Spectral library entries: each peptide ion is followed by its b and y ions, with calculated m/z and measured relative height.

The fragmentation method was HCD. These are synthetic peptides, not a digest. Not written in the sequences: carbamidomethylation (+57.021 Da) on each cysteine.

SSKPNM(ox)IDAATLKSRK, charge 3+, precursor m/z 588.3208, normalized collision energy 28
303.1663 / 7 (b3)
366.7400 / 7 (y6²⁺)
390.2459 / 7 (y3)
437.7771 / 14 (y8²⁺)
518.3409 / 7 (y4)
631.4250 / 7 (y5)
682.3718 / 3 (y12²⁺)
730.8981 / 100 (y13²⁺)
732.4727 / 7 (y6)
794.9456 / 3 (y14²⁺)
889.4084 / 3 (b8)
989.5738 / 3 (y9)

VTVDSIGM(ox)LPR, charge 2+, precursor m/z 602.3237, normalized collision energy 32
175.1190 / 4 (y1)
201.1234 / 62 (b2)
272.1717 / 19 (y2)
385.2558 / 8 (y3)
415.2187 / 7 (b4)
502.2508 / 6 (b5)
532.2912 / 8 (y4)
589.3126 / 80 (y5)
702.3967 / 23 (y6)
789.4287 / 54 (y7)
904.4557 / 100 (y8)
1003.5241 / 50 (y9)
1104.5718 / 9 (y10)

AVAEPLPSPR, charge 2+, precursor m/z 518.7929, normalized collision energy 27
171.1128 / 22 (b2)
242.1499 / 21 (b3)
272.1717 / 1 (y2)
333.7003 / 19 (y6²⁺)
371.1925 / 12 (b4)
456.2565 / 21 (y4)
569.3406 / 3 (y5)
581.3293 / 1 (b6)
666.3933 / 100 (y6)
795.4359 / 10 (y7)
866.4730 / 38 (y8)

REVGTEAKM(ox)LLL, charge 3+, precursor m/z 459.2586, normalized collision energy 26
132.1019 / 31 (y1)
245.1860 / 5 (y2)
286.1510 / 3 (b2)
385.2194 / 6 (b3)
436.2352 / 2 (b8²⁺)
442.2408 / 7 (b4)
509.7529 / 18 (b9²⁺)
543.2885 / 12 (b5)
566.2950 / 100 (b10²⁺)
622.8370 / 22 (b11²⁺)
633.4004 / 2 (y5)
672.3311 / 14 (b6)
704.4375 / 3 (y6)
743.3682 / 15 (b7)
833.4801 / 1 (y7)
871.4632 / 27 (b8)

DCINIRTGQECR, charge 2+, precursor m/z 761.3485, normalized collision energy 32
175.1190 / 12 (y1)
276.0649 / 26 (b2)
335.1496 / 28 (y2)
389.1489 / 5 (b3)
464.1922 / 2 (y3)
503.1919 / 5 (b4)
510.2562 / 4 (y8²⁺)
567.2776 / 2 (y9²⁺)
592.2508 / 2 (y4)
616.2759 / 3 (b5)
623.8197 / 3 (y10²⁺)
649.2722 / 6 (y5)
703.8350 / 100 (y11²⁺)
750.3199 / 11 (y6)
772.3770 / 6 (b6)
930.4462 / 2 (b8)
1058.5048 / 2 (b9)
1187.5474 / 12 (b10)

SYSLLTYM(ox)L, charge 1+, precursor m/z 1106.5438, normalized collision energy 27
251.1026 / 9 (b2)
279.1373 / 100 (y2)
338.1347 / 20 (b3)
442.2006 / 98 (y3)
451.2187 / 42 (b4)
543.2483 / 95 (y4)
564.3028 / 32 (b5)
656.3324 / 54 (y5)
665.3505 / 48 (b6)
769.4164 / 22 (y6)
828.4138 / 24 (b7)
856.4485 / 17 (y7)
975.4492 / 28 (b8)

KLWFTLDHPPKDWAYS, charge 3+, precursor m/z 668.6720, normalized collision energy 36
106.0499 / 32 (y1)
242.1863 / 38 (b2)
269.1132 / 100 (y2)
428.2656 / 29 (b3)
482.2322 / 18 (y8²⁺)
521.2795 / 12 (b8²⁺)
575.3340 / 12 (b4)
676.3817 / 6 (b5)
715.3409 / 6 (y12²⁺)
739.8932 / 9 (b12²⁺)
788.8752 / 6 (y13²⁺)
789.4658 / 6 (b6)
832.9328 / 6 (b13²⁺)
866.4043 / 9 (y7)
868.4514 / 18 (b14²⁺)
881.9149 / 9 (y14²⁺)
904.4927 / 24 (b7)
963.4570 / 29 (y8)
1041.5516 / 21 (b8)

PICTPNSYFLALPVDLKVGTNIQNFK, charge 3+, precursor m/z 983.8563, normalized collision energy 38
147.1128 / 21 (y1)
211.1441 / 100 (b2)
294.1812 / 37 (y2)
371.1747 / 83 (b3)
408.2242 / 42 (y3)
472.2224 / 36 (b4)
536.2827 / 25 (y4)
574.8248 / 4 (y10²⁺)
631.3668 / 2 (y11²⁺)
649.3668 / 14 (y5)
683.3181 / 9 (b6)
763.4097 / 16 (y6)
770.3502 / 20 (b7)
786.9409 / 5 (y14²⁺)
864.4574 / 10 (y7)
921.4789 / 57 (y8)
933.4135 / 26 (b8)
1020.5472 / 43 (y9)
1080.4819 / 20 (b9)
1148.6422 / 16 (y10)
1193.5659 / 3 (b10)
1261.7263 / 17 (y11)
1264.6030 / 2 (b11)
1376.7533 / 8 (y12)
1426.7544 / 3 (y25²⁺)
1475.8217 / 3 (y13)
1572.8744 / 24 (y14)
1685.9585 / 4 (y15)
1756.9956 / 3 (y16)

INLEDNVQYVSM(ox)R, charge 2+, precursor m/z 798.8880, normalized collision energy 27
175.1190 / 8 (y1)
228.1343 / 71 (b2)
322.1544 / 5 (y2)
341.2183 / 20 (b3)
409.1864 / 59 (y3)
470.2609 / 6 (b4)
508.2548 / 27 (y4)
585.2878 / 5 (b5)
628.7824 / 2 (y10²⁺)
671.3181 / 44 (y5)
685.3245 / 17 (y11²⁺)
699.3308 / 6 (b6)
742.3459 / 3 (y12²⁺)
798.3992 / 48 (b7)
799.3767 / 100 (y6)
898.4451 / 19 (y7)
926.4578 / 3 (b8)
1012.4880 / 15 (y8)
1089.5211 / 3 (b9)
1127.5150 / 39 (y9)
1188.5895 / 2 (b10)
1256.5576 / 32 (y10)
1369.6416 / 18 (y11)
1483.6846 / 2 (y12)

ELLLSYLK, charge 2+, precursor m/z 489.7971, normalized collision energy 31
147.1128 / 18 (y1)
243.1339 / 21 (b2)
260.1969 / 24 (y2)
312.1918 / 2 (y5²⁺)
356.2180 / 3 (b3)
368.7338 / 3 (y6²⁺)
423.2602 / 16 (y3)
510.2922 / 100 (y4)
623.3763 / 81 (y5)
736.4603 / 59 (y6)
849.5444 / 3 (y7)

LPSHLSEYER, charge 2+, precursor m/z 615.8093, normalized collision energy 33
175.1190 / 24 (y1)
211.1441 / 11 (b2)
298.1761 / 4 (b3)
435.2350 / 15 (b4)
467.2249 / 58 (y3)
510.7409 / 27 (y8²⁺)
548.3191 / 7 (b5)
559.2673 / 100 (y9²⁺)
596.2675 / 6 (y4)
683.2995 / 62 (y5)
764.3937 / 1 (b7)
796.3835 / 48 (y6)
927.4570 / 1 (b8)
933.4424 / 18 (y7)
1020.4745 / 39 (y8)
1117.5272 / 10 (y9)

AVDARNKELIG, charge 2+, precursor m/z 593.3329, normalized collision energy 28
76.0393 / 15 (y1)
171.1128 / 33 (b2)
189.1234 / 21 (y2)
286.1397 / 12 (b3)
302.2074 / 6 (y3)
378.2116 / 2 (b7²⁺)
431.2500 / 2 (y4)
442.7329 / 30 (b8²⁺)
450.7667 / 39 (y8²⁺)
499.2749 / 100 (b9²⁺)
508.2802 / 10 (y9²⁺)
513.2780 / 5 (b5)
555.8170 / 71 (b10²⁺)
557.8144 / 26 (y10²⁺)
627.3209 / 6 (b6)
673.3879 / 4 (y6)
755.4158 / 23 (b7)
829.4890 / 6 (y7)
884.4584 / 41 (b8)
900.5261 / 3 (y8)
997.5425 / 40 (b9)
1015.5531 / 23 (y9)
1110.6266 / 27 (b10)
1114.6215 / 24 (y10)